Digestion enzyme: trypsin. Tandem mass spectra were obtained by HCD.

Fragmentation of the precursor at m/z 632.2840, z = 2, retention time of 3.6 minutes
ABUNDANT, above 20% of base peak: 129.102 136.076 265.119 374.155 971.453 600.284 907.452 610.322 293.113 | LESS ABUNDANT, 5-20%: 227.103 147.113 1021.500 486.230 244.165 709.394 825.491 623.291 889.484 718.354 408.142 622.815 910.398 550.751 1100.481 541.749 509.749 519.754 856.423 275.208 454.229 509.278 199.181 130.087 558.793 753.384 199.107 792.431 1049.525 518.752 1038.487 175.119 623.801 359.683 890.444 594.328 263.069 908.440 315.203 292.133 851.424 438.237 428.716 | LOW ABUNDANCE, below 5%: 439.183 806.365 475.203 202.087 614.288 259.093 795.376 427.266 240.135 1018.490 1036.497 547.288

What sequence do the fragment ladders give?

Precursor neutral mass is 1262.553 Da (m/z 632.2840, charge state 2+).

Series: y; read from: C-terminus; start: water plus a proton (19.018):
y1 147.113: +128.095 = K
y2 275.208: +128.095 = K
y3 438.237: +163.029 = M(+31.99)
y4 509.278: +71.041 = A
y5 610.322: +101.044 = T
y6 709.394: +99.072 = V
y7 856.423: +147.029 = M(+15.99)
y8 971.453: +115.030 = D
Step from the final y ion to the whole peptide (MH+): 292.11 = a gap that could be E + Y

b ladder, starting at 1.007 for a proton, read from the N-terminus:
b2 293.113: +292.106 = a gap that could be E + Y
b3 408.142: +115.029 = D

That gives <gap 292.106>DM[+15.9949]VTAM[+31.9898]KK; these steps do not settle the rest.

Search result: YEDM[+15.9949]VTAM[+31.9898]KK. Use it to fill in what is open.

YE accounts for the 292.106 gap (calc. 292.106).
Total: 1262.552 Da calculated, 1262.553 Da from the precursor.

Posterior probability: 0.90
Peak identities: 129.102 y1-H2O+, 130.087 y1-NH3+, 136.076 imm Y, 147.113 y1+, 265.119 a2+, 275.208 y2+, 293.113 b2+, 408.142 b3+, 428.716 y7++, 438.237 y3+, 454.229 y8-CH4SO++, 486.230 y8++, 509.278 y4+, 518.752 y9-CH4SO++, 541.749 y9-H2O++, 550.751 y9++, 600.284 parent-CH4SO++, 610.322 y5+, 709.394 y6+, 792.431 y7-CH4SO+, 856.423 y7+, 907.452 y8-CH4SO+, 971.453 y8+, 1036.497 y9-CH4SO+